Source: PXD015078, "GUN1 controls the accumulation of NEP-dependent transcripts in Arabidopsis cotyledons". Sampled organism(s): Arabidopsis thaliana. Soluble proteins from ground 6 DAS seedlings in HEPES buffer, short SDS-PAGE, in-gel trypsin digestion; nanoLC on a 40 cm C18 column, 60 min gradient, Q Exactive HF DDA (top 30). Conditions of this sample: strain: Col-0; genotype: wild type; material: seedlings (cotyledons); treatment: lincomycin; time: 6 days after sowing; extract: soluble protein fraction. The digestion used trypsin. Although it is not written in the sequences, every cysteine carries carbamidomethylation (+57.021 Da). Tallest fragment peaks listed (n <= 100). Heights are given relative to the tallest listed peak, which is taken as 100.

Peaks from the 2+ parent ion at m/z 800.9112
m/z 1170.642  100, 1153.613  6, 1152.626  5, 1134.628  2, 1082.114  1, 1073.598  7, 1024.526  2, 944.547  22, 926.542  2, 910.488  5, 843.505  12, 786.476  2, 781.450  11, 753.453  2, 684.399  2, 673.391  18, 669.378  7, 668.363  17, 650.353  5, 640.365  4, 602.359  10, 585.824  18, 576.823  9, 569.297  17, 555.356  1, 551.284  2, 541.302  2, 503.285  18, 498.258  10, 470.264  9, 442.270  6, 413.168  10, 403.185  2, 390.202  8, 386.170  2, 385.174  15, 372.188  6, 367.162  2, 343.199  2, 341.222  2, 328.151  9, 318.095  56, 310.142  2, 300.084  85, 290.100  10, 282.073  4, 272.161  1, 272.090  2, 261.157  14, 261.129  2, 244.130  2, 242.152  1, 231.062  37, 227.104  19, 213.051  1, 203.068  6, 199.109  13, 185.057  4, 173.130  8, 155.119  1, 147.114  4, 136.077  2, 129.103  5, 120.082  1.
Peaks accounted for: [(129.103, "y1-H2O"), (147.114, "y1"), (199.109, "PE-CO internal"), (203.068, "a2"), (213.051, "b2-H2O"), (227.104, "PE internal"), (231.062, "b2"), (242.152, "GIA internal"), (244.130, "y2-NH3"), (261.157, "y2"), (272.161, "TGI internal"), (290.100, "a3"), (300.084, "b3-H2O"), (310.142, "PET-H2O internal"), (318.095, "b3"), (328.151, "PET internal"), (341.222, "GIAV internal"), (343.199, "TGIA internal"), (372.188, "y3-H2O"), (385.174, "PETG internal"), (390.202, "y3"), (413.168, "b4-H2O"), (498.258, "PETGI internal"), (503.285, "y4"), (569.297, "PETGIA internal"), (576.823, "y11-H2O++"), (585.824, "y11++"), (602.359, "y5"), (673.391, "y6"), (786.476, "y7"), (843.505, "y8"), (926.542, "y9-H2O"), (944.547, "y9"), (1073.598, "y10"), (1152.626, "y11-H2O"), (1153.613, "y11-NH3"), (1170.642, "y11")]
Top hit: DDSIPETGIAVIENK
Estimated probability: 99%
Other candidates: none
Calculated mass: 1599.7992 Da; Matched intensity: 84%; Cleavages seen: 13 of 14; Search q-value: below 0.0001; Observed mass: 1599.808 Da